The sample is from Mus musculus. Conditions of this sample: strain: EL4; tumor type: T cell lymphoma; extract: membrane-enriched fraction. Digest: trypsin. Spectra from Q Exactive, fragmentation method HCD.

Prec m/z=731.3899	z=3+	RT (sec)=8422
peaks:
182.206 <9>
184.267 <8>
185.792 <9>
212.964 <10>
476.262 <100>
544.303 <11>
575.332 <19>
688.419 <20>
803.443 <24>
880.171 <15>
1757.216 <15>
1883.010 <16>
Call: LAPILC(cam)DGTTTFVDLVPGFR 60%
Neutral mass: 2191.148 Da
Ions assigned:
y4: 476.262
y5: 575.332
y6: 688.419
y7: 803.443